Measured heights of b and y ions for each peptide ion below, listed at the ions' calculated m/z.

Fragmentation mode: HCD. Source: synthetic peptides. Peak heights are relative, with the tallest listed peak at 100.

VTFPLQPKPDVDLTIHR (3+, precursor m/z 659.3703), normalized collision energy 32
> m/z 175.119 I 16 ion y1
> m/z 201.123 I 35 ion b2
> m/z 312.178 I 6 ion y2
> m/z 425.262 I 8 ion y3
> m/z 427.248 I 7 ion y7^2+
> m/z 526.310 I 16 ion y4
> m/z 533.288 I 12 ion y9^2+
> m/z 597.336 I 7 ion y10^2+
> m/z 639.394 I 23 ion y5
> m/z 645.862 I 47 ion y11^2+
> m/z 754.421 I 19 ion y6
> m/z 766.433 I 15 ion y13^2+
> m/z 814.960 I 100 ion y14^2+
> m/z 853.489 I 10 ion y7
> m/z 888.494 I 37 ion y15^2+
> m/z 939.018 I 15 ion y16^2+
> m/z 1065.569 I 58 ion y9
> m/z 1290.716 I 67 ion y11

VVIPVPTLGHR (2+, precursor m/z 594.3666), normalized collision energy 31
> m/z 175.119 I 3 ion y1
> m/z 199.144 I 58 ion b2
> m/z 312.228 I 5 ion b3
> m/z 340.696 I 29 ion y6^2+
> m/z 369.199 I 2 ion y3
> m/z 390.230 I 2 ion y7^2+
> m/z 409.281 I 2 ion b4
> m/z 438.756 I 12 ion y8^2+
> m/z 482.283 I 2 ion y4
> m/z 495.298 I 9 ion y9^2+
> m/z 583.331 I 2 ion y5
> m/z 680.384 I 59 ion y6
> m/z 779.452 I 5 ion y7
> m/z 876.505 I 100 ion y8
> m/z 989.589 I 8 ion y9

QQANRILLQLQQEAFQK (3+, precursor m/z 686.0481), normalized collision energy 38
> m/z 147.113 I 98 ion y1
> m/z 257.124 I 51 ion b2
> m/z 275.171 I 61 ion y2
> m/z 299.656 I 8 ion b5^2+
> m/z 356.198 I 8 ion b6^2+
> m/z 412.741 I 13 ion b7^2+
> m/z 422.240 I 100 ion y3
> m/z 469.283 I 13 ion b8^2+
> m/z 493.277 I 75 ion y4
> m/z 589.854 I 15 ion b10^2+
> m/z 598.306 I 28 ion b5
> m/z 622.320 I 61 ion y5
> m/z 653.883 I 13 ion b11^2+
> m/z 711.390 I 23 ion b6
> m/z 750.378 I 38 ion y6
> m/z 824.474 I 34 ion b7
> m/z 878.437 I 26 ion y7
> m/z 937.558 I 66 ion b8
> m/z 991.521 I 30 ion y8
> m/z 1065.616 I 30 ion b9
> m/z 1119.579 I 11 ion y9
> m/z 1178.700 I 13 ion b10

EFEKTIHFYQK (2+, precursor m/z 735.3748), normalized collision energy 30
> m/z 147.113 I 46 ion y1
> m/z 275.171 I 43 ion y2
> m/z 277.118 I 34 ion b2
> m/z 406.161 I 7 ion b3
> m/z 438.235 I 57 ion y3
> m/z 443.227 I 9 ion b7^2+
> m/z 532.798 I 40 ion y8^2+
> m/z 585.303 I 73 ion y4
> m/z 597.319 I 32 ion y9^2+
> m/z 635.304 I 8 ion b5
> m/z 662.322 I 33 ion b10^2+
> m/z 670.854 I 51 ion y10^2+
> m/z 722.362 I 86 ion y5
> m/z 748.388 I 10 ion b6
> m/z 835.446 I 49 ion y6
> m/z 885.446 I 31 ion b7
> m/z 936.494 I 100 ion y7
> m/z 1032.515 I 33 ion b8
> m/z 1064.589 I 58 ion y8
> m/z 1193.631 I 31 ion y9
> m/z 1195.578 I 35 ion b9

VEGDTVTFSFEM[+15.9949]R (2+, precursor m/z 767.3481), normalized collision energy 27
> m/z 175.119 I 4 ion y1
> m/z 229.118 I 35 ion b2
> m/z 286.140 I 7 ion b3
> m/z 322.154 I 8 ion y2
> m/z 401.167 I 11 ion b4
> m/z 451.197 I 8 ion y3
> m/z 502.214 I 16 ion b5
> m/z 598.265 I 9 ion y4
> m/z 601.283 I 11 ion b6
> m/z 685.297 I 37 ion y5
> m/z 832.366 I 37 ion y6
> m/z 933.413 I 100 ion y7
> m/z 1032.482 I 24 ion y8
> m/z 1133.530 I 18 ion y9
> m/z 1248.557 I 6 ion y10
> m/z 1305.578 I 38 ion y11

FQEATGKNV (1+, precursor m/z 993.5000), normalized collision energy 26
> m/z 276.134 I 22 ion b2
> m/z 360.224 I 29 ion y3
> m/z 405.177 I 29 ion b3
> m/z 417.246 I 43 ion y4
> m/z 518.293 I 74 ion y5
> m/z 589.330 I 55 ion y6
> m/z 634.283 I 25 ion b6
> m/z 718.373 I 53 ion y7
> m/z 762.378 I 98 ion b7
> m/z 876.421 I 100 ion b8